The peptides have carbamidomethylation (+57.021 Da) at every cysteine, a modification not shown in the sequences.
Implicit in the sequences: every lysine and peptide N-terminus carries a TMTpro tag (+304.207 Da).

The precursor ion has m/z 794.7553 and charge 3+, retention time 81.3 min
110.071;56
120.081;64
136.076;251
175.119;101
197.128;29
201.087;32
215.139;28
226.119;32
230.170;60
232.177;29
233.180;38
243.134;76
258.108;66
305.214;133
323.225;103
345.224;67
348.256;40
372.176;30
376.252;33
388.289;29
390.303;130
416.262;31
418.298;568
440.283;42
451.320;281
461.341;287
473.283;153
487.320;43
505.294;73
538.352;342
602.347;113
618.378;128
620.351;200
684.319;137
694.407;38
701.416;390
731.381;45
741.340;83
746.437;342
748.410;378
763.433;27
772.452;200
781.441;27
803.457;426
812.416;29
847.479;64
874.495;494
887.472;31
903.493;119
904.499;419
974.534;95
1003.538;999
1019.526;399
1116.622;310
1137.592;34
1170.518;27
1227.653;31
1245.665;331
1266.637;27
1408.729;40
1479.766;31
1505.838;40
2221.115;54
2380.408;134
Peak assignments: y1 = 451.320 | y2 = 538.352 | y3 = 701.416 | y4 = 772.452 | y5 = 903.493 | y6 = 974.534 | y7 = 1137.592 | y8 = 1266.637 | b1 = 376.252 | b2 = 505.294 | b3 = 618.378 | b4 = 746.437 | b5 = 803.457 | b6 = 874.495 | b7 = 1003.538 | b8 = 1116.622 | b9 = 1245.665 | b10 = 1408.729 | b11 = 1479.766 | b9-H2O = 1227.653 | a1 = 348.256 | internal AE = 201.087 | internal EL-CO = 215.139 | internal EL = 243.134 | internal GAE = 258.108 | internal EIE = 372.176 | immonium Y = 136.076 | tag ion = 305.214
Proposed peptide: AELQGAEIEYAMAYSK, very strong
Modifications: only the fixed ones; Monoisotopic mass: 2381.2434 Da; Backbone bonds with an ion: 15 of 15; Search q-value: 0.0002; Precursor neutral mass: 2381.244 Da

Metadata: In terms of species, the sample is from Rattus norvegicus. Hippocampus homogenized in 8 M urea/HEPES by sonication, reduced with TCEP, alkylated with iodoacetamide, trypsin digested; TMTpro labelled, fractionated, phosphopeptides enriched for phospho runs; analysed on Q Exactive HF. Sample details: material: hippocampus; time: aged (70 weeks old at start); tmt mix: ethanol gavage and water gavage rats; fraction: 22. Peptides were generated by digestion with trypsin. The experiment used Q Exactive HF as its mass spectrometer.